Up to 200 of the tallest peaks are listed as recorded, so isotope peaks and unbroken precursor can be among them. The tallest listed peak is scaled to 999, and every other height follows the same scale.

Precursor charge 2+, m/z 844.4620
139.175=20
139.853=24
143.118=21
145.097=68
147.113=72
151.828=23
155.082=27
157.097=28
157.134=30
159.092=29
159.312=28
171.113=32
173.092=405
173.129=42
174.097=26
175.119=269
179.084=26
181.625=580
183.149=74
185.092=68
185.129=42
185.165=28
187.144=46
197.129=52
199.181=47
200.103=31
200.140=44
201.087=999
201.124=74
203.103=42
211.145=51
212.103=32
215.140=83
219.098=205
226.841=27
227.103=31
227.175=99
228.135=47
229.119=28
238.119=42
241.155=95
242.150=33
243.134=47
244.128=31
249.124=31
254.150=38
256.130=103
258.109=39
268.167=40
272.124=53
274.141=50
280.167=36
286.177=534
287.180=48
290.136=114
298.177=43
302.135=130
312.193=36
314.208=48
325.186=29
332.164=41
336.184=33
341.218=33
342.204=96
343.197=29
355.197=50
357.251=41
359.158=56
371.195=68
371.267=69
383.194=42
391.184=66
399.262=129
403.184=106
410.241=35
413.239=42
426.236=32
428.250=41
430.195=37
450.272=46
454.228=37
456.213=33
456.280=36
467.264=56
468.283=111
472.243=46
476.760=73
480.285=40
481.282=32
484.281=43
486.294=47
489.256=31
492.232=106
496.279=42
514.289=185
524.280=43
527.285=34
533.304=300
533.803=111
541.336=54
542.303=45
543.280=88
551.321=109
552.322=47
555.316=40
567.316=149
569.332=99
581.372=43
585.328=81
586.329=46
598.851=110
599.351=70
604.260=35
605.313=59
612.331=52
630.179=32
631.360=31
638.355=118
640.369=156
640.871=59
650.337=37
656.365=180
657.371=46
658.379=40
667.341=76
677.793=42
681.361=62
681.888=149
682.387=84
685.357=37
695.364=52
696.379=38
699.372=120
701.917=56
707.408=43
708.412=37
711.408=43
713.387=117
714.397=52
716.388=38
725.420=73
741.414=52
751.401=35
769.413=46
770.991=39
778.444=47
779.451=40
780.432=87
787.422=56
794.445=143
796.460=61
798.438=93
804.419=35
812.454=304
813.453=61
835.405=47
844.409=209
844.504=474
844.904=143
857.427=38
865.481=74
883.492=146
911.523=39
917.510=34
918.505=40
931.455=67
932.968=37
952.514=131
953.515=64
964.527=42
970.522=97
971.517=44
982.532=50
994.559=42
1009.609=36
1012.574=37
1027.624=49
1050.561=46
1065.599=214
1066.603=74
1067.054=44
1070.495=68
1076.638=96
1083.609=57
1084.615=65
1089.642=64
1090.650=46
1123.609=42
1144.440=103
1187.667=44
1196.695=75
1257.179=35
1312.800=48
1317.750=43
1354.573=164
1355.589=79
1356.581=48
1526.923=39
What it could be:
1. TALLDAAGVASLLTTAEA (99%)
Modifications: none; Molecular formula: C73H126N18O27; Calculated mass: 1686.9040 Da; Error: +3.2 ppm; Measured neutral mass: 1686.909 Da; Termini: one end was not made by the enzyme
Assignments: int(VA-CO) 143.118, a2+ 145.097, b2-H2O+ 155.082, int(GV) 157.097, int(AL-CO) 157.134, int(VA) 171.113, b2+ 173.092, int(SL-CO) 173.129, b2+ 13C 174.097, int(TT-H2O) 185.092, int(AL) 185.129, int(LT-CO) 187.144, int(LT-H2O) 197.129, int(LL-CO) 199.181, int(AAG) 200.103, y2-H2O+ 201.087, int(SL) 201.124, int(TT) 203.103, int(LT) 215.140, y2+ 219.098, int(LL) 227.175, int(AGV) 228.135, int(LD) 229.119, int(TTA-H2O) 256.130, int(DAA) 258.109, b3-H2O+ 268.167, y3-H2O+ 272.124, int(TTA) 274.141, b3+ 286.177, b3+ 13C 287.180, y3+ 290.136, int(TAE) 302.135, int(SLL) 314.208, int(LLD) 342.204, int(LDAA) 371.195, a4+ 371.267, y4+ 391.184, b4+ 399.262, int(TTAE) 403.184, int(ALLD) 413.239, a5+ 486.294, y5+ 492.232, b5-H2O+ 496.279, b5+ 514.289, b6-H2O+ 567.316, b6+ 585.328, b6+ 13C 586.329, y6+ 605.313, b7-H2O+ 638.355, b7+ 656.365, b7+ 13C 657.371, b7+ 13C2 658.379, b8+ 713.387, b8+ 13C 714.397, y8-H2O+ 787.422, b9-H2O+ 794.445, b9+ 812.454, b9+ 13C 813.453, b10-H2O+ 865.481, b10+ 883.492, b11-H2O+ 952.514, b11-H2O+ 13C 953.515, b11+ 970.522, b11+ 13C 971.517, b12-H2O+ 1065.599, b12-H2O+ 13C 1066.603, b12+ 1083.609, b12+ 13C 1084.615, b13+ 1196.695

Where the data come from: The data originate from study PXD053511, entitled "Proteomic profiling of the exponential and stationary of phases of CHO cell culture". Sample origin: Cricetulus griseus. Digested with trypsin. Which instrument and fragmentation? Orbitrap Eclipse and HCD.